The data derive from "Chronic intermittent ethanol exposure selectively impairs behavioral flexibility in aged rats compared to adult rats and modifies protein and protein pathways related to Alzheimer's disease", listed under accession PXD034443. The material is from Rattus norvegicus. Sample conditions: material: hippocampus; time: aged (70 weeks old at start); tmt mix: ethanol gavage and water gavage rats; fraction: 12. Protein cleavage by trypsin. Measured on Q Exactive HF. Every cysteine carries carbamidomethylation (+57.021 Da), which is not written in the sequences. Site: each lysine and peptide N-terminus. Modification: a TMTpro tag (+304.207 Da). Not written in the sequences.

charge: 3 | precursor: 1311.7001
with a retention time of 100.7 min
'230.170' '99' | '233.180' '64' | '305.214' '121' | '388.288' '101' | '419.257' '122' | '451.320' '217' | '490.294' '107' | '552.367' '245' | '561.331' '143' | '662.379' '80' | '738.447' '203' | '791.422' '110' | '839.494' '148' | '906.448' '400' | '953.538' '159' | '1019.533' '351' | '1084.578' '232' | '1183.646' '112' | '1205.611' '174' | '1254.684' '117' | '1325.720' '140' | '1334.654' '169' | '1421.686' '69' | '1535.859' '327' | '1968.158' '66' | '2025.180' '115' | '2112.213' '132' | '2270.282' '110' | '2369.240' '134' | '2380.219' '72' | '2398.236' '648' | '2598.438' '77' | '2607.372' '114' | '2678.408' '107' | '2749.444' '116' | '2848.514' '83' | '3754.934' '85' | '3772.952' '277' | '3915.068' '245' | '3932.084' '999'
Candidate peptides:
- NAATEDLWESLESASGKPIAAVMNTWTK (prob. 0.99)
Elemental formula: C156[13C]21H281N37[15N]6O54S | Precursor mass error: -0.7 ppm | Cleavages seen: 24 of 27 | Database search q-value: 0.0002 | Protein: Aminopeptidase (Npepps, F1M9V7) | Position in protein: 473-500
Explained peaks:
y1	451.320
y2	552.367
y3	738.447
y4	839.494
y5	953.538
y6	1084.578
y7	1183.646
y8	1254.684
y9	1325.720
y11	1535.859
y12	1968.158
y13	2025.180
y14	2112.213
y16	2270.282
b1	419.257
b2	490.294
b3	561.331
b4	662.379
b5	791.422
b6	906.448
b7	1019.533
b8	1205.611
b9	1334.654
b10	1421.686
b17	2398.236
b17-H2O	2380.219
tag ion	305.214